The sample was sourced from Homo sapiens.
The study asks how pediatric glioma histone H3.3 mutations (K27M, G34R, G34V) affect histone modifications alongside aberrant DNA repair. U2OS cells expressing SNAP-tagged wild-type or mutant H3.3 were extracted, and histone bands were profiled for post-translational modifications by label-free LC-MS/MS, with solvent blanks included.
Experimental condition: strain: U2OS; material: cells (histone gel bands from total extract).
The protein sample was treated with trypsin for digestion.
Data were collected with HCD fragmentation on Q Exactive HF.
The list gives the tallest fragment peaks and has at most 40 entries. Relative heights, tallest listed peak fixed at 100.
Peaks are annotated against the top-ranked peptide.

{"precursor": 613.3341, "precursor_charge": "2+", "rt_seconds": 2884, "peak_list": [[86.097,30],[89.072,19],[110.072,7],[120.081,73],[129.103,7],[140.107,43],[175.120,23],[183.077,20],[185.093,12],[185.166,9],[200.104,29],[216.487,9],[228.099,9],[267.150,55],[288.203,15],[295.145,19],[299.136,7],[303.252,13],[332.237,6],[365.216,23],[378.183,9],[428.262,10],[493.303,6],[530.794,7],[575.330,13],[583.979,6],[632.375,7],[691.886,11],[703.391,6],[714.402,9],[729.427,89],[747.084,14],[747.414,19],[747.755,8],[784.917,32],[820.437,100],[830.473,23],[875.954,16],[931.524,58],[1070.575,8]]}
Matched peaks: 175.120 (y1), 632.375 (y5), 729.427 (y6), 365.216 (y6++), 830.473 (y7), 931.524 (y8), 295.145 (b2), 530.794 (y9-H2O++), 378.183 (b3-H2O), 267.150 (a2), 185.093 (int(PS)), 120.081 (imm(F))
Possible sequences:
1. FFTTPSK[Propionyl]SVR (good)
Mods: propionylation on K7 | Calculated mass: 1224.6503 Da | Intensity explained: 45% | Backbone bonds with an ion: 5 of 9 | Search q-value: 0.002 | Species: Homo sapiens | Observed mass: 1224.654 Da | Residues whose order the peaks leave open: S6-V9